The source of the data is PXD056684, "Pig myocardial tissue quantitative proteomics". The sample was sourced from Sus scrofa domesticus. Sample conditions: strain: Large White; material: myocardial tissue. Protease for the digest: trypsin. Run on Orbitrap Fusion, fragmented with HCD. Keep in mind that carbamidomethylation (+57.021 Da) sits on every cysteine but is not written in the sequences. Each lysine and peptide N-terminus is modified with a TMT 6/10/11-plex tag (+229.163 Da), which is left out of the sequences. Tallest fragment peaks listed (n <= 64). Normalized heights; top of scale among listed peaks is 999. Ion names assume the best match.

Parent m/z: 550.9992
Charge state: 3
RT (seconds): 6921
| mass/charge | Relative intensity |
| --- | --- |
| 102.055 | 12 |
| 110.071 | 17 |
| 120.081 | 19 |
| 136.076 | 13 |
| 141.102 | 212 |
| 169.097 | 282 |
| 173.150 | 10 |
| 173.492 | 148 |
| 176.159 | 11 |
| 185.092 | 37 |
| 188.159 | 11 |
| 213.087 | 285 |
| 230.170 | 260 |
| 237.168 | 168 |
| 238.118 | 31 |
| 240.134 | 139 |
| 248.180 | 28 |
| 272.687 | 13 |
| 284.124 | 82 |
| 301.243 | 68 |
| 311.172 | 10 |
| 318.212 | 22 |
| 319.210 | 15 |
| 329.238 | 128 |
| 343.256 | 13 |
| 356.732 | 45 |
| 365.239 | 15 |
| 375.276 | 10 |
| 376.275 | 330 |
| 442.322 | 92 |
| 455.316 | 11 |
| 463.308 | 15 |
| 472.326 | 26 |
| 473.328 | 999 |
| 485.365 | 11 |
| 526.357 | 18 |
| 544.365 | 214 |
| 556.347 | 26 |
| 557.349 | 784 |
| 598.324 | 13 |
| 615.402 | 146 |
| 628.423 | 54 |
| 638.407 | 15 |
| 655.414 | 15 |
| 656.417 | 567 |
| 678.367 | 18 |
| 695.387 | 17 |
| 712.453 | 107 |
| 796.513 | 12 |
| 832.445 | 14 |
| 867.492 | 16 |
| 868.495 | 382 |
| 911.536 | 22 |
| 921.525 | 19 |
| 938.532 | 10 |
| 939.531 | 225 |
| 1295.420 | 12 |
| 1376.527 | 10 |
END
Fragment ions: 473.328 y(2); 557.349 b(3); 656.417 b(4); 868.495 b(6); 376.275 y(1); 213.087 int PD; 169.097 int AP; 230.170 tag ion; 939.531 b(7); 544.365 y(3); 141.102 int AP-CO; 237.168 y(2)++; 615.402 y(4); 240.134 int APA; 329.238 b(1); 712.453 y(5); 442.322 b(2); 284.124 int PDA; 301.243 a(1); 628.423 a(4); 356.732 y(5)++; 185.092 int PD-CO; 911.536 a(7); 921.525 b(7)-H2O; 526.357 y(3)-H2O; 638.407 b(4)-H2O; 272.687 y(3)++; 455.316 y(2)-H2O; 311.172 int APAA
Best match: VIDVPDAPAAPK
Posterior probability: 99%
PTMs: only the fixed ones | Elemental formula: C70[13C]8H129N15[15N]2O21 | Mass error: -0.0 ppm | Explained intensity: 91%